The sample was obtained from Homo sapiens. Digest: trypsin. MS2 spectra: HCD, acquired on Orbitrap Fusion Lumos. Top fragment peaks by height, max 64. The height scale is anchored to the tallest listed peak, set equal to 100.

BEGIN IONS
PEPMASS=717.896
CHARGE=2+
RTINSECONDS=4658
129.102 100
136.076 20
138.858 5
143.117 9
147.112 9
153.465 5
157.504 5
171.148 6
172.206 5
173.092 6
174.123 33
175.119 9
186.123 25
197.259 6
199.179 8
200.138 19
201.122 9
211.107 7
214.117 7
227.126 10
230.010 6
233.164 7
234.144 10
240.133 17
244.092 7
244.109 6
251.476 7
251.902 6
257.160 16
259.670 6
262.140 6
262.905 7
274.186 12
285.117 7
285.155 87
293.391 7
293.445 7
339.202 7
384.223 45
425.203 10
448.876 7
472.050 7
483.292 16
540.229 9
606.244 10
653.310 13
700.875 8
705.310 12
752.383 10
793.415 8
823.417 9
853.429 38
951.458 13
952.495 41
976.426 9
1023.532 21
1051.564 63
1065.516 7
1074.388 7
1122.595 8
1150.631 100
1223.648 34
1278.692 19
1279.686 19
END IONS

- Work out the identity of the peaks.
  147.112 is y1 +K; 262.140 is y2 +D; 425.203 is y3 +Y; 540.229 is y4 +D; 653.310 is y5 +L; 752.383 is y6 +V; 853.429 is y7 +T; 952.495 is y8 +V; 1051.564 is y9 +V; 1150.631 is y10 +V; 1278.692 is y11 +Q; 285.155 is b2 +(+57.02)-VQ; 384.223 is b3 +V; 483.292 is b4 +V; 129.102 is a1; 257.160 is a2; 201.122 is int VT; 136.076 is imm. Y; 1279.686 is y11 isotope

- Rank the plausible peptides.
  (+57.02)-VQVVVTVLDYDK (prob. 0.90)

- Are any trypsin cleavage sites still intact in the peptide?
  Zero missed sites.

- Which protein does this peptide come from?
  Synaptotagmin-1 (SYT1, P21579), residues 356 to 367 (shared; other genes: 1).

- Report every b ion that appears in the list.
  b2, b3 and b4.